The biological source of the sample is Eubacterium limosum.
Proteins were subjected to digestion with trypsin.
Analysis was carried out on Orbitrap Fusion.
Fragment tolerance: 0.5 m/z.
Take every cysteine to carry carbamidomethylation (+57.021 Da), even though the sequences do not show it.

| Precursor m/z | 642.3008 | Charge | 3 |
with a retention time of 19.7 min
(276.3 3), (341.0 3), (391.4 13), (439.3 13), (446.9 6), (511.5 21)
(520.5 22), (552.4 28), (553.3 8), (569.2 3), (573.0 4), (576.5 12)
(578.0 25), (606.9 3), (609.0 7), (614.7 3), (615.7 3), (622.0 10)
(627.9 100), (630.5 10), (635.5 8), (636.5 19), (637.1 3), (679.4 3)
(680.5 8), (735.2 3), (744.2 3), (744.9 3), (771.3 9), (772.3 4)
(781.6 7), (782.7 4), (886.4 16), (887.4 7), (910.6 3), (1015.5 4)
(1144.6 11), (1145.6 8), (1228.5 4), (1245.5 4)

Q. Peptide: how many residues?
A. The peptide has 16 residues.

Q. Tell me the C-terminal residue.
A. R, arginine.

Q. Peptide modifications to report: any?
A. No, nothing to report.

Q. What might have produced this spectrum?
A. TPGREDDDEETKLYTR
Confidence: near certain

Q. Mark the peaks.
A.
  552.4 y4
  578.0 y9++
  520.5 y8++
  511.5 y8-H2O++
  636.5 parent-H2O+++
  886.4 b8
  391.4 y6++
  439.3 y3
  576.5 y14+++
  1144.6 b10
  771.3 b7
  1145.6 b10 iso1
  680.5 y5
  553.3 y4 iso1
  635.5 y10++
  781.6 y6
  887.4 b8 iso1
  573.0 b10++
  782.7 y6 iso1
  1015.5 b9
  772.3 b7 iso1
  1228.5 b11-NH3
  1245.5 b11
  744.2 b13++
  276.3 y2
  910.6 y7

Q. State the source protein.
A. PTS glucose transporter subunit IIA (B2M23_10370, A0AAC9W2Q2), residues 449 to 464 (not unique: other genes encoding it, 2).